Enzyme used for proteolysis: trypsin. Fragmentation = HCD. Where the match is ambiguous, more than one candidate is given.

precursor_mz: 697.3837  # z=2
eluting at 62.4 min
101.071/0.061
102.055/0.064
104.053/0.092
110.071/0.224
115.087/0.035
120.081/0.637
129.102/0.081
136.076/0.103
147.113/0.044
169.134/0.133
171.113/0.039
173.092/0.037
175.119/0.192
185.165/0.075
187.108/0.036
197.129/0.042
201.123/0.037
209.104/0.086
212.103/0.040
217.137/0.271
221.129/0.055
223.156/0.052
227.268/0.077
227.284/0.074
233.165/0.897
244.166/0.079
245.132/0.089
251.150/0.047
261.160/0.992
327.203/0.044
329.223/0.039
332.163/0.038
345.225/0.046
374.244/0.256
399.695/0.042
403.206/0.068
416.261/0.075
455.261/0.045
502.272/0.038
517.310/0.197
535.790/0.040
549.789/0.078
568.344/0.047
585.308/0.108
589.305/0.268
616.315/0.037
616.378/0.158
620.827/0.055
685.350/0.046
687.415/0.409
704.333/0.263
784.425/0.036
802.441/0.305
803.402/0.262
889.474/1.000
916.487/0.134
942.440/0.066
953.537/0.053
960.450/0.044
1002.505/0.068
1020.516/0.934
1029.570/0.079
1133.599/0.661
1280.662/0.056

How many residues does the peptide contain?
It has 13 residues.

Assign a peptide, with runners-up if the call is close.
LFLMSDAVTAGLR
Match probability: 0.99

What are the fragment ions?
mz,ion
104.053,imm. M
120.081,imm. F
171.113,internal AV
173.092,internal TA
175.119,y1
201.123,internal VT
217.137,internal LM-CO
233.165,a2
245.132,internal LM
261.160,b2
332.163,internal LMS
345.225,y3
374.244,b3
416.261,y4
517.310,y5
616.378,y6
687.415,y7
784.425,y8-H2O
802.441,y8
889.474,y9
1002.505,y10-H2O
1020.516,y10
1133.599,y11
1280.662,y12

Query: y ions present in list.
y1, y3, y4, y5, y6, y7, y8, y9, y10, y11 and y12.

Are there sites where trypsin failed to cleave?
None were missed.

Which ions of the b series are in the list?
b2 and b3.